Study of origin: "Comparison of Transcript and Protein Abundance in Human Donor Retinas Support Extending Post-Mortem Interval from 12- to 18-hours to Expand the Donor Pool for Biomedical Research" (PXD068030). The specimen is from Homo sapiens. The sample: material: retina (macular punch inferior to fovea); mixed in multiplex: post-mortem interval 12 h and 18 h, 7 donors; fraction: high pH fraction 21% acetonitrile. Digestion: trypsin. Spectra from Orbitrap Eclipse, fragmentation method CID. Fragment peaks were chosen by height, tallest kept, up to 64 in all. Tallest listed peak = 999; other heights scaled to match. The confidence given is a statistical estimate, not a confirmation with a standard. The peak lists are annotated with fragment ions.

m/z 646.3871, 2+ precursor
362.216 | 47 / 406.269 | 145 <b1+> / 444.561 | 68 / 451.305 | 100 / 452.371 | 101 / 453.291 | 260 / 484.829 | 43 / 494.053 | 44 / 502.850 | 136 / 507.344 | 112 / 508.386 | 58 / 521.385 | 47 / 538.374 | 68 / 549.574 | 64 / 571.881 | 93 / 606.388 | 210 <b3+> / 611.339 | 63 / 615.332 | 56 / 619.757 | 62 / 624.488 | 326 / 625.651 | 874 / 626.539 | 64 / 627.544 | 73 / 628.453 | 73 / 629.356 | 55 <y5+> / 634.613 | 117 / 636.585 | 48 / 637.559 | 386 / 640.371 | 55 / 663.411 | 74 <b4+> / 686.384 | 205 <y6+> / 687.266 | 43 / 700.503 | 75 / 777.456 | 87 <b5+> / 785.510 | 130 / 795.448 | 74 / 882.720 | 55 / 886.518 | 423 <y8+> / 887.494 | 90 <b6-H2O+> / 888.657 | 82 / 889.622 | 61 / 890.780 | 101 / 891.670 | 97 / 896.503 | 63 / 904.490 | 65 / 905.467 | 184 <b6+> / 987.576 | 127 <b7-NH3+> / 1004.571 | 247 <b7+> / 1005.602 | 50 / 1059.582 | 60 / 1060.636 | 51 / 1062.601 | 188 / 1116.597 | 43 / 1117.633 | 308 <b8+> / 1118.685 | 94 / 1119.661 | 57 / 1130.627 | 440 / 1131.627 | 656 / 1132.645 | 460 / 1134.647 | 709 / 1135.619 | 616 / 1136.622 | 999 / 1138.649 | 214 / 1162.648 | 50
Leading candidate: (+304.21)-TTVGNQVIR
Certainty: 99%
Other candidates: none in contention
Mods: a TMTpro tag on the N-terminus | Error: +1.2 ppm | Bonds covered: 7 of 8 | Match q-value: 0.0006 | Precursor neutral mass: 1290.760 Da | Order taken from the database: T2-V3